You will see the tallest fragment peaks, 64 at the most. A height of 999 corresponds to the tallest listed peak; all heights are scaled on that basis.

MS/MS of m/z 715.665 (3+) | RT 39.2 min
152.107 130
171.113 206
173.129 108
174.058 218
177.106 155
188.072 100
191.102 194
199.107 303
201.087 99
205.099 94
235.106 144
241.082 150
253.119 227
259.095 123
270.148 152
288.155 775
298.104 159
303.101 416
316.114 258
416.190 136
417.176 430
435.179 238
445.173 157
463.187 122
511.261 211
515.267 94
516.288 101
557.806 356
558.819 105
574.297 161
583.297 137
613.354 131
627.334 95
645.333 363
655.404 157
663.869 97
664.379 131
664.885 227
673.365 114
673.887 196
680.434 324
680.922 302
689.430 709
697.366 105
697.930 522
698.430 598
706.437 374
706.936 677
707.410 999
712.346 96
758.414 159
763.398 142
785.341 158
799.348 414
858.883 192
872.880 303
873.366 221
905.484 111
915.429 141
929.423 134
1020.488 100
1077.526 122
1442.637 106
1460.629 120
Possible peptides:
1) [Acetyl]-MEIKEEGASEEGQHFLPTA	fairly confident
Elemental formula: C92H141N23O34S
Monoisotopic mass: 2143.9732 Da
Intensity explained: 24%
Bond coverage: 8 of 18
From protein: Inositol polyphosphate 4-phosphatase type II (INPP4B, O15327)
Position in protein: 1-19
Peak identities: y2 = 191.10, y3 = 288.16, b1 = 174.06, b2 = 303.10, b3 = 416.19, b13 = 1460.63, b14++ = 799.35, b15++ = 872.88, b16++ = 929.42, y3-H2O = 270.15, b6-NH3 = 785.34, b13-H2O = 1442.64, EEG-H2O internal = 298.10, EEG internal = 316.11

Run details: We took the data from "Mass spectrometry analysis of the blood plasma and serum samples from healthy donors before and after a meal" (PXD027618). Taxon: Homo sapiens. Conditions of this sample: material: blood serum; clinical group: healthy; extract: endogenous peptides (below 10 kDa ultrafiltrate, C18 desalted). No protease was added before measurement. The measurements were made on Q Exactive HF.